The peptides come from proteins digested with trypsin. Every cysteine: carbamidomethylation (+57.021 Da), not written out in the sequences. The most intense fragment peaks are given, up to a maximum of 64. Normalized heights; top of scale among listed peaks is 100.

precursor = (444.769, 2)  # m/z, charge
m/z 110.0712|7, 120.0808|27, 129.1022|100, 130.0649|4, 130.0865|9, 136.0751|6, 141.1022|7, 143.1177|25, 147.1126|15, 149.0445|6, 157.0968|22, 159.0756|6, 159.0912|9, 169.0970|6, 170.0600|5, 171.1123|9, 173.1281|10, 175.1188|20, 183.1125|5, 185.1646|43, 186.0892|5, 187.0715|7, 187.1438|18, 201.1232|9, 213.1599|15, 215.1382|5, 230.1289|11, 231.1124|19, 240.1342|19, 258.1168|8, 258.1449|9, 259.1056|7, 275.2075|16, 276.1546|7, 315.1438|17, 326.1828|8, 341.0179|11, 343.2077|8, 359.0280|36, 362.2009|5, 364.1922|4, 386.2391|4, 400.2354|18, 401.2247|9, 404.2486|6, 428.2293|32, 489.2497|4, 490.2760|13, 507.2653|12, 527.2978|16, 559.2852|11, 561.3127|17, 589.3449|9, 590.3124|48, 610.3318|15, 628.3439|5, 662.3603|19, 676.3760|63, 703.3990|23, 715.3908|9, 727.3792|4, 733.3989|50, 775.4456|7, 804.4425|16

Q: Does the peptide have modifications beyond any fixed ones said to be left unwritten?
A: No, there is none to report.

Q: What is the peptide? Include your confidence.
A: LVSVFPAR (prob. 99%)

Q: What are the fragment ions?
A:
m/z 175.1188: y(1)
m/z 343.2077: y(3)
m/z 490.2760: y(4)
m/z 589.3449: y(5)
m/z 676.3760: y(6)
m/z 775.4456: y(7)
m/z 213.1599: b(2)
m/z 326.1828: y(3)-NH3
m/z 185.1646: a(2)
m/z 120.0808: imm. F

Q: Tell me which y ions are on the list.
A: y1, y3, y4, y5, y6 and y7.

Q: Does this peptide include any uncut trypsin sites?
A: No, none.